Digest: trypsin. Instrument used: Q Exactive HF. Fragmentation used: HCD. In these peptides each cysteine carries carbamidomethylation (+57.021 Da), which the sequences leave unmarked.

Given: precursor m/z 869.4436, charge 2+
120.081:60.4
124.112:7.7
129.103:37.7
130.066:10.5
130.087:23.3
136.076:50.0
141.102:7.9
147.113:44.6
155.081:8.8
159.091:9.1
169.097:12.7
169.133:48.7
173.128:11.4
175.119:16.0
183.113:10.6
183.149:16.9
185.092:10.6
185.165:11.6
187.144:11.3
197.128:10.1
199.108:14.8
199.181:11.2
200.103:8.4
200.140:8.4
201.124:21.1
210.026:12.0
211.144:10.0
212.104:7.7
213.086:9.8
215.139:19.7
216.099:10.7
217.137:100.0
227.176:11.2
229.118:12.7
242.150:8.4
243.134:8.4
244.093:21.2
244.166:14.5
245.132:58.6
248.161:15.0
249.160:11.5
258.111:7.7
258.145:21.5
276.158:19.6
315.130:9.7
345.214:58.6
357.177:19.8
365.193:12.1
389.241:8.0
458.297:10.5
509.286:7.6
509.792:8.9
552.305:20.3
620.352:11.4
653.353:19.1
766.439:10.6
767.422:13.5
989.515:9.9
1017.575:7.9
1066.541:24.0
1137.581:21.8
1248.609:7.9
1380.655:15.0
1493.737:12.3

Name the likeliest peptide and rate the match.
IMLDQAGNELTYIEK (0.99)

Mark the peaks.
y(1)-H2O = 129.103; y(1)-NH3 = 130.087; Y immonium = 136.076; y(1) = 147.113; a(2) = 217.137; b(2) = 245.132; y(2)-H2O = 258.145; y(2) = 276.158; int DQA = 315.130; int LDQ = 357.177; y(3) = 389.241; y(4) = 552.305; y(5) = 653.353; y(6) = 766.439; y(9) = 1066.541; y(10) = 1137.581; y(11)-NH3 = 1248.609; y(12) = 1380.655; y(13) = 1493.737